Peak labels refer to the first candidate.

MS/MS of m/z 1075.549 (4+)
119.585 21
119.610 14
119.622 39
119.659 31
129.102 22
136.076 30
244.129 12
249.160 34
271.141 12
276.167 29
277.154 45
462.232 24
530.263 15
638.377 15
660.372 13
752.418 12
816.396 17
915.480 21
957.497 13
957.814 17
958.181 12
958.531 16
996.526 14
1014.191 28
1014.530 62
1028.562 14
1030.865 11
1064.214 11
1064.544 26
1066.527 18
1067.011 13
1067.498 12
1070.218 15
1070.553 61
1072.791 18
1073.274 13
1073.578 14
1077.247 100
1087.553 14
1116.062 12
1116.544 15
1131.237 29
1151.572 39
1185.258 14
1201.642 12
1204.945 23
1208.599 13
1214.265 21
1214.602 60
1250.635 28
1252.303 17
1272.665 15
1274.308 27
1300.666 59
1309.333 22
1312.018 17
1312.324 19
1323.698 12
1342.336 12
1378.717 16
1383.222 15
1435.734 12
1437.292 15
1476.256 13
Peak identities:
129.102: y1-18
136.076: Imm-Y
249.160: a2
277.154: b2
530.263: b5-17
638.377: y5
660.372: b6
752.418: y6
915.480: y7
1028.562: y8
1087.553: y29^3
Candidate sequences:
  LYVGNLSYEATESDLEDVFKGIGEVNSVEIIYNPRTHK [0.60]
Precursor neutral mass: 4298.167 Da

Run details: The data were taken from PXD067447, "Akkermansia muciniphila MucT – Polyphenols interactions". Sampled organism(s): Akkermansia muciniphila ATCC BAA-835. Sample details: strain: MucT (ATCC BAA-835); material: cells; medium: basal medium; treatment: vehicle control; time: 21 h. The peptides come from proteins digested with trypsin. Instrument = Orbitrap Exploris 480; fragmentation = HCD.